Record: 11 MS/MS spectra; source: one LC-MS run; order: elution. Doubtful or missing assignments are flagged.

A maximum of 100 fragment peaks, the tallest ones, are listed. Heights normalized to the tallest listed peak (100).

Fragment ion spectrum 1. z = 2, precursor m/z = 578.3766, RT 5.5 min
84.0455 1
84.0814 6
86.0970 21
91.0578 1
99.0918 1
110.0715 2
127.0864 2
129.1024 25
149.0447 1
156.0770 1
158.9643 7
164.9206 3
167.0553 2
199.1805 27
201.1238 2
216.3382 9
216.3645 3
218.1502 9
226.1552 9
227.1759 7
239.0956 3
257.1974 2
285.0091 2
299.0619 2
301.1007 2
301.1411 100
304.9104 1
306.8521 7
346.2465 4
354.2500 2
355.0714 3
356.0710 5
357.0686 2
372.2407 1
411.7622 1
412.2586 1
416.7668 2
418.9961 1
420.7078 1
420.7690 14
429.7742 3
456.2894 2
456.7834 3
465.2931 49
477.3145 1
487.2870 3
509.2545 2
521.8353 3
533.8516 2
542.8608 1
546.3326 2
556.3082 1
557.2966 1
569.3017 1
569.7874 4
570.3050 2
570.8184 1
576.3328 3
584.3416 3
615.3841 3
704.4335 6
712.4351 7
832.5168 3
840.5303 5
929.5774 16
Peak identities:
y2 +KA 218.1502
y3 +K 346.2465
y5 +TE 576.3328
y6 +K 704.4335
y7 +K 832.5168
y7 2+ 416.7668
y8 +P 929.5774
y8 2+ 465.2931
y9 2+ +L 521.8353
b2 +LL 227.1759
b9 2+ 533.8516
y2-NH3 201.1238
y8-H2O 2+ 456.2894
y8-NH3 2+ 456.7834
a2 199.1805
int(PKK) 354.2500
int(KKTE) 487.2870
int(PKKTE) 584.3416
int(PKKTEK) 712.4351
Imm-E-H2O 84.0455
Imm-K-NH3 84.0814
Imm-L/I 86.0970
Top hit: LLPKKTEKKA
Certainty: 99%
Molecular formula: C53H98N14O14
Precursor error: -0.0 ppm
Protein match: Histone H2A (HERILL_LOCUS13996, A0A7R8YZI2)
Residues: 115-124

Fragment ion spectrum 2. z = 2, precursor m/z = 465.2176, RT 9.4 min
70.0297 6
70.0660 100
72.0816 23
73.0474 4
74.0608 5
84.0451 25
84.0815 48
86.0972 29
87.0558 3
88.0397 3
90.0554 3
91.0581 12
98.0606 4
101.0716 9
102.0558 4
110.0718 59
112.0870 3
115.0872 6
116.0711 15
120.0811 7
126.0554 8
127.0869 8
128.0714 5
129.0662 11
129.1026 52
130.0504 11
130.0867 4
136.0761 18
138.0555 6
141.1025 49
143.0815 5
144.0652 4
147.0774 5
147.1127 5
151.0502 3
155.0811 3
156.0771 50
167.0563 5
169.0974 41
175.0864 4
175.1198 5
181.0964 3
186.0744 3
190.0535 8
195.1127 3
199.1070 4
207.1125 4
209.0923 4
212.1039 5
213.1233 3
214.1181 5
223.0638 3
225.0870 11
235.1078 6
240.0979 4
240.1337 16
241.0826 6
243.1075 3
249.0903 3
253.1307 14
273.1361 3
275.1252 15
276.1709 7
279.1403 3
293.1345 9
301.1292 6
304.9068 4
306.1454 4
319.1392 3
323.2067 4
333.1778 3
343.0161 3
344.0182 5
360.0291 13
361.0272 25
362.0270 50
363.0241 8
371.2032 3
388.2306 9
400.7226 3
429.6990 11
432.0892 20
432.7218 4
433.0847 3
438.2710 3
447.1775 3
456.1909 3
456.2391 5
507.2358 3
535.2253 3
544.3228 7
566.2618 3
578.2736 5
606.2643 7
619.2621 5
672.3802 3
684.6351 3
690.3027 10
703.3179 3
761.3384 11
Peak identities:
y1 +H 156.0771
y2 +H 293.1345
y4 +YY 619.2621
y5 +A 690.3027
y6 +A 761.3384
y7 2+ +P 429.6990
b2 +AP 169.0974
b3 +A 240.1337
y2-H2O 275.1252
a2 141.1025
int(AAY) 306.1454
int(PAAYY) 566.2618
int(PAAYYH) 703.3179
Imm-P 70.0660
Imm-H 110.0718
Imm-Y 136.0761
Top hit: APAAYYHH
Certainty: 98%
Molecular formula: C44H56N12O11
Precursor error: +1.6 ppm
Protein match: Cuticle protein (HERILL_LOCUS15276, A0A7R8V5Q2)
Residues: 239-246

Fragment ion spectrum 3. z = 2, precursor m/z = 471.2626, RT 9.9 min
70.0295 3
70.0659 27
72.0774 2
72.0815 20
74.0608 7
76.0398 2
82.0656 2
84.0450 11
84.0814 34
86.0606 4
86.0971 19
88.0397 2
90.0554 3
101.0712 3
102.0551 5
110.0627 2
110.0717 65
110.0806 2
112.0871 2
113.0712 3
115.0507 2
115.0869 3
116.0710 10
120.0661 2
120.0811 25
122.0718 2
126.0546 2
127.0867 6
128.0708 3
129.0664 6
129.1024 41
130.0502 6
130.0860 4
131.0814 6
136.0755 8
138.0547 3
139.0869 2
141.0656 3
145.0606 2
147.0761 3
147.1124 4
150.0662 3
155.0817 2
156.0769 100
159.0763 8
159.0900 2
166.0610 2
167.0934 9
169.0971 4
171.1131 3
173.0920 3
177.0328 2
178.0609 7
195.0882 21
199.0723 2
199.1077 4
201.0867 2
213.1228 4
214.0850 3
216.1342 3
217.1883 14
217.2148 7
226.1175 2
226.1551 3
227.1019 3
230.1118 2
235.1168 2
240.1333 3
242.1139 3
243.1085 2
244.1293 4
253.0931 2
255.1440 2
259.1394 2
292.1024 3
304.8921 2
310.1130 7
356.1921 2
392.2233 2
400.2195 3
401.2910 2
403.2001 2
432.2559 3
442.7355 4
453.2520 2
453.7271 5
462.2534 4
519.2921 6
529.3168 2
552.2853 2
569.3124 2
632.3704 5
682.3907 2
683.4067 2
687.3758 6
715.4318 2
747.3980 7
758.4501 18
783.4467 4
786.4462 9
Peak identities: nothing assigned
Top hit: no confident match

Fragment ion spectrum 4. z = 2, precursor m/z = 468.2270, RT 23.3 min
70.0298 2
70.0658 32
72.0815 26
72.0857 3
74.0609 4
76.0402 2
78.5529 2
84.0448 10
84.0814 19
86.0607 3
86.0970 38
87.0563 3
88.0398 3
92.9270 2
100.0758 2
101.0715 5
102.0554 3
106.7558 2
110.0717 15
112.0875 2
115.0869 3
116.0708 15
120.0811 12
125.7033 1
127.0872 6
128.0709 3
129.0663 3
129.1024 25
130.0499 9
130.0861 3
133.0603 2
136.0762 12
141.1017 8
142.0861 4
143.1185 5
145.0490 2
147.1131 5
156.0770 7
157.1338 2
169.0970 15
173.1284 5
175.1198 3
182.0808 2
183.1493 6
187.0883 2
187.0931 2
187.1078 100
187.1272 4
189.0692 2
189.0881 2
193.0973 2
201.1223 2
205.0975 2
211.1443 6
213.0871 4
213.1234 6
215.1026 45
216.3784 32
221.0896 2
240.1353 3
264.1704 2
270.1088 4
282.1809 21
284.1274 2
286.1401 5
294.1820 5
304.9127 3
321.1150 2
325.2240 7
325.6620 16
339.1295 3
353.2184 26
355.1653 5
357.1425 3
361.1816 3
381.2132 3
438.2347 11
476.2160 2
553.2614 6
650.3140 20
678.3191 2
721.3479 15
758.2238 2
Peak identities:
y1 +K 147.1131
y2 +F 294.1820
y3 +S 381.2132
y4 +G 438.2347
y5 +D 553.2614
y6 +P 650.3140
y6 2+ 325.6620
y7 +A 721.3479
y7 2+ 361.1816
b2 +DV 215.1026
b3 +A 286.1401
y1-H2O 129.1024
y1-NH3 130.0861
a1 88.0398
a2 187.1078
int(AP-CO) 141.1017
int(AP) 169.0970
int(PD) 213.0871
int(PDG) 270.1088
int(PDGS) 357.1425
Imm-P 70.0658
Imm-V 72.0815
Imm-K-NH3 84.0814
Imm-F 120.0811
Top hit: DVAPDGSFK
Certainty: 99%
Molecular formula: C41H62N10O15
Precursor error: -0.2 ppm
Protein match: Uncharacterized protein (HERILL_LOCUS5475, A0A7R8YSD0)
Residues: 31-39

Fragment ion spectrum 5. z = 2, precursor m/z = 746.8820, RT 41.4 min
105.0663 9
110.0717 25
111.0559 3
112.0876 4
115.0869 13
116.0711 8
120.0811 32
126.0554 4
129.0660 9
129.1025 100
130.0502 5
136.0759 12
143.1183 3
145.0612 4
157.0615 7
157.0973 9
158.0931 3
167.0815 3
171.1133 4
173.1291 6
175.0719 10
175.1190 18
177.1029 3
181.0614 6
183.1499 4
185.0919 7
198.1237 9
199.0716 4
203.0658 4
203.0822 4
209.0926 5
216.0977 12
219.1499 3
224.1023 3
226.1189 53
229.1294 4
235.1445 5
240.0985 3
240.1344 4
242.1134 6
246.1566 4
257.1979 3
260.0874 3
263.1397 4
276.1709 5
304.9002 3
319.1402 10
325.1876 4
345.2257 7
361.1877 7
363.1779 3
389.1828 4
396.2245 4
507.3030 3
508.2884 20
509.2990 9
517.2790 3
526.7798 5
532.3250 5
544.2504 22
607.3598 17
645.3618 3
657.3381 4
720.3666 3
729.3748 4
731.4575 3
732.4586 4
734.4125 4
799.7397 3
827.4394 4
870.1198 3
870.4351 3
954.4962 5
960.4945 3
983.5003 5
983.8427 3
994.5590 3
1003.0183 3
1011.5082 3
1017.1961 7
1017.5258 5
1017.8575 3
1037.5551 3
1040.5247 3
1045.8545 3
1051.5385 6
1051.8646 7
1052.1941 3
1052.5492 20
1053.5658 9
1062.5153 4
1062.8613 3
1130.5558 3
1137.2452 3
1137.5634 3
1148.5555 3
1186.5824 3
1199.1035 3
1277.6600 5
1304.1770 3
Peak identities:
y2 +HY 319.1402
y4 +PQ 544.2504
y5 +L 657.3381
y7 +VA 827.4394
y9 +PQ 1052.5492
y9 2+ 526.7798
y11 +PQ 1277.6600
b2 +SQ 216.0977
b2-NH3 199.0716
Imm-H 110.0717
Imm-Y 136.0759
Top hit: SQPQPQVALPQHY
Certainty: 75%
Other possibilities: something unlisted [25%]

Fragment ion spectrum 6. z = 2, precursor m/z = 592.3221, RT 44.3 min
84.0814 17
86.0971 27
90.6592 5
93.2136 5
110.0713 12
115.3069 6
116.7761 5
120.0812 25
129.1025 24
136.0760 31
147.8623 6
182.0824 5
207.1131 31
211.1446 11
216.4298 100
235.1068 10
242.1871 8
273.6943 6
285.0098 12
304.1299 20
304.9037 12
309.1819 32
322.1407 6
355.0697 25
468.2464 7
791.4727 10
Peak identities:
y1 +Y 182.0824
y4 +KSA 468.2464
y7 +PLI 791.4727
b2 +AY 235.1068
b3 +S 322.1407
b3-H2O 304.1299
a2 207.1131
Imm-K-NH3 84.0814
Imm-L/I 86.0971
Imm-Y 136.0760
Top hit: AYSAPLIKSAY
Certainty: 90%
Molecular formula: C56H86N12O16
Precursor error: +1.0 ppm
Protein match: Uncharacterized protein (HERILL_LOCUS4712, A0A7R8YTF0)
Residues: 49-59

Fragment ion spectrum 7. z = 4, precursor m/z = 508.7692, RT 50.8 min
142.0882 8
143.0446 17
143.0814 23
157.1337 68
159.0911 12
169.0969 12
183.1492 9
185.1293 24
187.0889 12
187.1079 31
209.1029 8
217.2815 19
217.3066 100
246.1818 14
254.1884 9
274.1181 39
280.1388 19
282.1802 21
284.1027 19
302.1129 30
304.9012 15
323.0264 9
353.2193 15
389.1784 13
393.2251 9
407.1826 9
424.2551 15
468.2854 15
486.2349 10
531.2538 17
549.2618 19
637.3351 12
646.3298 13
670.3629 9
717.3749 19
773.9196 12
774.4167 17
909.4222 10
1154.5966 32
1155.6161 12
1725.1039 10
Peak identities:
y2 +VK 246.1818
y9 1154.5966
y10 2+ +H 646.3298
y12 2+ +AA 717.3749
y13 2+ +I 773.9196
b2 +AL 185.1293
b4 +DW 486.2349
b6 +IA 670.3629
y10-H2O 2+ 637.3351
a2 157.1337
int(AAH) 280.1388
int(IAAH) 393.2251
Imm-W 159.0911
y13 2+ iso1 774.4167
Top hit: ALDWIAAHPYKEEYVVK
Certainty: 90%
Molecular formula: C97H142N22O26
Precursor error: +0.6 ppm
Protein match: Pupal cuticle protein (HERILL_LOCUS12885, A0A7R8V080)
Residues: 110-126

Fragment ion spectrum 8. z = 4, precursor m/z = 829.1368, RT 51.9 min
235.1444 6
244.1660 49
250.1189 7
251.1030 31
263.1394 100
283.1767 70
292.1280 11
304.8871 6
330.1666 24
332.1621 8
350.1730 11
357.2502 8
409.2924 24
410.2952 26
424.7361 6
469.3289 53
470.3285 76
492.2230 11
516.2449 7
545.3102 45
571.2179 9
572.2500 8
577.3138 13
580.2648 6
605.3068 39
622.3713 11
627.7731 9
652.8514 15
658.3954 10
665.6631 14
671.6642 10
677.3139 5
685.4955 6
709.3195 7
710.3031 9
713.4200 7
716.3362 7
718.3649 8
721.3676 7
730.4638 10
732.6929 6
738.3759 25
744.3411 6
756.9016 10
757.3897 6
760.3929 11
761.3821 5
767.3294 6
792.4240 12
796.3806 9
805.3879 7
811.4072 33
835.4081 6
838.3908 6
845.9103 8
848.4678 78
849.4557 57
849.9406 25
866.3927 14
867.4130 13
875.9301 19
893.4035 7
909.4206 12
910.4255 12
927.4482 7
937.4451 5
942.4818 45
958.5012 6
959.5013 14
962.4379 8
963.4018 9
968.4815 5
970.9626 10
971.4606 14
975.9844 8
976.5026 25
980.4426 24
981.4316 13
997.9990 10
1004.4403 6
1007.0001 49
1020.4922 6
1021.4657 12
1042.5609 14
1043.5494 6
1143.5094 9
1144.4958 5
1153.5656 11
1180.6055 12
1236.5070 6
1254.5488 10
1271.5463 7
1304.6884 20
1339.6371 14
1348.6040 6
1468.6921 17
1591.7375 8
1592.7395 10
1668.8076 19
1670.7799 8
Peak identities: nothing assigned
Top hit: not identified

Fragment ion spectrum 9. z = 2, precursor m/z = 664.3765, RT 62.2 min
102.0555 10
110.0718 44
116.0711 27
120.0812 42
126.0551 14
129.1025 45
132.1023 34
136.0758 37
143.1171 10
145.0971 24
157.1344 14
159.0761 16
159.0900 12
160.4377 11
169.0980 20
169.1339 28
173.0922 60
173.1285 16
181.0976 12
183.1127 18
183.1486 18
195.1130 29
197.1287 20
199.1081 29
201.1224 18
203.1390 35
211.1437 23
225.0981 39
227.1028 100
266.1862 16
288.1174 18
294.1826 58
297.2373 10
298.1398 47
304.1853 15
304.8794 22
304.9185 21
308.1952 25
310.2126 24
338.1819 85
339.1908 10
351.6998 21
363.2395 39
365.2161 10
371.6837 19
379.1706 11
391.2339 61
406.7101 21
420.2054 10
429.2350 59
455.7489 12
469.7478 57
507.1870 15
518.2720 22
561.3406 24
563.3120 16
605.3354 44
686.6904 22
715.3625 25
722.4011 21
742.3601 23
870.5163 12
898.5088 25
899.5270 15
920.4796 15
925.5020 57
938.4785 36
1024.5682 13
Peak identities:
y1 +L 132.1023
y2 +A 203.1390
y3 +T 304.1853
b2 +TG 159.0761
b3 +E 288.1174
b7 715.3625
b8 2+ +P 406.7101
b9 +L 925.5020
b10 +V 1024.5682
b11 2+ +T 563.3120
y12-NH3 2+ 605.3354
Imm-E 102.0555
Top hit: TGELKDAPLVTAL
Certainty: 98%
Molecular formula: C59H102N14O20
Precursor error: -0.8 ppm
Protein match: Uncharacterized protein (HERILL_LOCUS5634, A0A7R8ULD2)
Residues: 30-42

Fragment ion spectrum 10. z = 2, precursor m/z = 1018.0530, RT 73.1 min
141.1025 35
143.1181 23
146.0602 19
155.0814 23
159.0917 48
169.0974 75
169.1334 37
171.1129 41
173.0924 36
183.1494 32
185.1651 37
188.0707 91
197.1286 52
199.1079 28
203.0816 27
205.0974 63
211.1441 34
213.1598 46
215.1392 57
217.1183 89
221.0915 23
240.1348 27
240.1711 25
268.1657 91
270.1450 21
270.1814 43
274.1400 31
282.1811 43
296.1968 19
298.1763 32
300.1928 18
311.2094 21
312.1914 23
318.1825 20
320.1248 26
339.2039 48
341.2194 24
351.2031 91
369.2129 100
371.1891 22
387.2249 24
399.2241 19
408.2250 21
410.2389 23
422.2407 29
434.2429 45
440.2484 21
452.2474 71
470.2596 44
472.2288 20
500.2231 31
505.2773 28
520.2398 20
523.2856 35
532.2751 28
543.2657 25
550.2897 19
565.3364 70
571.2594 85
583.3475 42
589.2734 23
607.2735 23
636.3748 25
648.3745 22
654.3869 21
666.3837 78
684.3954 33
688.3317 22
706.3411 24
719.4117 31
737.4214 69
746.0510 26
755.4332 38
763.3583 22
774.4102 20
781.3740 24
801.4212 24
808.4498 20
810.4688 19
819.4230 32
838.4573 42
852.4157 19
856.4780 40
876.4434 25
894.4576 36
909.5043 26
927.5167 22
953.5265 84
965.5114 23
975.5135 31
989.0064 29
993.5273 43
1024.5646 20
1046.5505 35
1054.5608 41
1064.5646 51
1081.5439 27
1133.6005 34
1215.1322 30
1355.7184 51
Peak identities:
y2 +TP 217.1183
b2 +LV 213.1598
b3 +S 300.1928
b4 +S 387.2249
b5 +Y 550.2897
b9 894.4576
b10 +V 993.5273
b11 +A 1064.5646
y2-H2O 199.1079
y3-H2O 270.1450
y4-H2O 371.1891
y9-H2O 856.4780
y10-H2O 953.5265
y11-H2O 1024.5646
b3-H2O 282.1811
b4-H2O 369.2129
b5-H2O 532.2751
b7-H2O 706.3411
b8-H2O 819.4230
b9-H2O 876.4434
b10-H2O 975.5135
b11-H2O 1046.5505
a2 185.1651
int(VAP) 268.1657
int(LGV) 270.1814
int(VSS) 274.1400
int(APGL) 339.2039
int(LGVA) 341.2194
int(PGLTT) 470.2596
int(PGLTTI) 583.3475
Top hit: LVSSYSSLGVAPGLTTITATP
Certainty: 90%
Molecular formula: C91H151N21O31
Precursor error: +1.5 ppm
Protein match: Uncharacterized protein (HERILL_LOCUS3991, A0A7R8UH96)
Residues: 22-42

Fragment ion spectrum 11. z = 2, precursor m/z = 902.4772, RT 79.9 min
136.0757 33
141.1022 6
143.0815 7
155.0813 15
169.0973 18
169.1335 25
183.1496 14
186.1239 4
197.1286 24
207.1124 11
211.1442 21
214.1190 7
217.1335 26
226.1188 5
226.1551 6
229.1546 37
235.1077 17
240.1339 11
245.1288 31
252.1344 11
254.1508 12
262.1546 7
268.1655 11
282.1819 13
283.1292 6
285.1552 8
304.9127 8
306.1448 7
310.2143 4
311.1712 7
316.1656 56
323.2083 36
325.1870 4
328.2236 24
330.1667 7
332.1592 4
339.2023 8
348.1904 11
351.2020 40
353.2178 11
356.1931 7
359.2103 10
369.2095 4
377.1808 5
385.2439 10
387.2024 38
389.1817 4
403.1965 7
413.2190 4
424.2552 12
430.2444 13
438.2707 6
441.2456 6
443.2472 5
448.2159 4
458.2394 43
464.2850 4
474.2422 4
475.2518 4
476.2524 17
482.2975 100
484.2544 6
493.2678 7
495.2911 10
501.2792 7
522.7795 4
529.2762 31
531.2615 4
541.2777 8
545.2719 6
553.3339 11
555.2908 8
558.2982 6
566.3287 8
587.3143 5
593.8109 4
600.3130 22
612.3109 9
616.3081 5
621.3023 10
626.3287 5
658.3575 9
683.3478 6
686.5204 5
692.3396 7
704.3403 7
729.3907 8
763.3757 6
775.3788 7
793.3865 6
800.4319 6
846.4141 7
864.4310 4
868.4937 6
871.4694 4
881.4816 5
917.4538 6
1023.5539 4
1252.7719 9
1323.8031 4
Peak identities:
y5 476.2524
b2 +AA 143.0815
b3 +P 240.1339
b4 +F 387.2024
b5 +A 458.2394
b6 +A 529.2762
b7 +A 600.3130
b10 +PLA 881.4816
b12 +AA 1023.5539
y3-H2O 214.1190
a4 359.2103
a5 430.2444
a6 501.2792
Imm-Y 136.0757
Top hit: AAPFAAAPLAAAYAAPFAAA
Certainty: 75%
Other possibilities: something unlisted [25%]

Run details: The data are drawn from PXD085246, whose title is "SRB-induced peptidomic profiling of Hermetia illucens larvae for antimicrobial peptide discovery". Sample from Hermetia illucens. The sample: material: whole larvae; time: fifth-instar larvae, 24 h after challenge; treatment: untreated control; extract: 8 M urea lysate, ultrafiltration filtrate (peptides). A protease was not used on the sample before the peptides were measured. Instrument used: Q Exactive HF-X. Fragmentation used: HCD.